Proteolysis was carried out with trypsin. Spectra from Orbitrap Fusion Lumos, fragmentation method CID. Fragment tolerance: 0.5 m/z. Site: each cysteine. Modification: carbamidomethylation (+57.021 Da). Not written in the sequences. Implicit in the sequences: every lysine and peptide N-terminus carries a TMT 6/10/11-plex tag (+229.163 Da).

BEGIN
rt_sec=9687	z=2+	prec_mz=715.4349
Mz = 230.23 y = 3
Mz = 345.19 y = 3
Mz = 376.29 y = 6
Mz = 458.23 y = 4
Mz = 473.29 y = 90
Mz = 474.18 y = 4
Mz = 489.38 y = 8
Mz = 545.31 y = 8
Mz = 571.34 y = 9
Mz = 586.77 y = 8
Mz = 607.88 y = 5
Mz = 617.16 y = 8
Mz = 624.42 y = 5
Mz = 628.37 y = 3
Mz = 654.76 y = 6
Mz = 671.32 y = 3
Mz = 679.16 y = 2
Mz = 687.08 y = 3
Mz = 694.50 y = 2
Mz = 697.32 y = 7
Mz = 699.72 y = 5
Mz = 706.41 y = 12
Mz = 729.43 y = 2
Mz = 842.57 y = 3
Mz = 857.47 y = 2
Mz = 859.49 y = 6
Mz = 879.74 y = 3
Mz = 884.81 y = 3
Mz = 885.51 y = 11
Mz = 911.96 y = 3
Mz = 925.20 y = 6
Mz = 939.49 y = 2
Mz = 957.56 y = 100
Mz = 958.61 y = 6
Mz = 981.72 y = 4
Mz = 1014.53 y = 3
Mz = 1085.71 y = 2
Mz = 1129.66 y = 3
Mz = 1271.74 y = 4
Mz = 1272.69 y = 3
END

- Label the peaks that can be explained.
  376.29: y1 +K, 473.29: y2 +P, 859.49: y6, 1085.71: y8 +LI, 345.19: b1 +D, 458.23: b2 +L, 571.34: b3 +I, 628.37: b4 +G, 729.43: b5 +T, 842.57: b6 +L, 957.56: b7 +D, 939.49: b7-H2O, 706.41: precursor-H2O++, 474.18: y2 isotope, 958.61: b7 isotope

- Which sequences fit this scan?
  {"DLIGTLDPK": "99%"}

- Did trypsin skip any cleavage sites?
  There are none.

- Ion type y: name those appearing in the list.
  y1, y2, y6 and y8.